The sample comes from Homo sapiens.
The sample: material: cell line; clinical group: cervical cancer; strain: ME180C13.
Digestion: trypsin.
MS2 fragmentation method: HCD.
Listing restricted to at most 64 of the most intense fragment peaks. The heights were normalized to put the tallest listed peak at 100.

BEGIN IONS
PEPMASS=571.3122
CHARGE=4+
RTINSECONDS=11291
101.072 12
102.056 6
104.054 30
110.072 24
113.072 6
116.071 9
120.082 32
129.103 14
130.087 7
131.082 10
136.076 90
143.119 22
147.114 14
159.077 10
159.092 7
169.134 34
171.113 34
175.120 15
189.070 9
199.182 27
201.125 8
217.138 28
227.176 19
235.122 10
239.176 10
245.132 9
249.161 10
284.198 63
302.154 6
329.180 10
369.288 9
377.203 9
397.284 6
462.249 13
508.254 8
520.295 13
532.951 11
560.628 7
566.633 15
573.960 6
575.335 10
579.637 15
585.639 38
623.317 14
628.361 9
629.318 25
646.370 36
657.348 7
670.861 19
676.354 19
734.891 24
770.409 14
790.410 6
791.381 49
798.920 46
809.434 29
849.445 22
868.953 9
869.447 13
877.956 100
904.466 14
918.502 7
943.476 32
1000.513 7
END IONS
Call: LGLLMGTGAQGLREEVHTMLR (99%)
Precursor mass error: +7.1 ppm
Explained intensity: 60%
Backbone bonds with an ion: 12 of 20
Protein's organism: Homo sapiens
Peaks accounted for:
175.120 y1 +R
520.295 y4 +TML
657.348 y5 +H
329.180 y5(2+)
670.861 y11(2+)
734.891 y12(2+) +Q
770.409 y13(2+) +A
798.920 y14(2+) +G
532.951 y14(3+)
849.445 y15(2+) +T
566.633 y15(3+)
877.956 y16(2+) +G
585.639 y16(3+)
943.476 y17(2+) +M
629.318 y17(3+)
171.113 b2 +LG
284.198 b3 +L
397.284 b4 +L
790.410 y14-NH3(2+)
868.953 y16-H2O(2+)
869.447 y16-NH3(2+)
143.119 a2
369.288 a4
131.082 int(GT-CO)
159.077 int(GT)
189.070 int(MG)
199.182 int(LL-CO)
217.138 int(LM-CO)
227.176 int(LL)
245.132 int(LM)
302.154 int(LMG)
101.072 immonium Q
102.056 immonium E
104.054 immonium M
110.072 immonium H
Probably mixed in: HPNILAYIDGLETEK [z=3] - y1 147.114, b2 235.122, y3 377.203, b4 462.249, b5 575.335, b6 646.370, y6 676.354, y7 791.381, b7 809.434, y8 904.466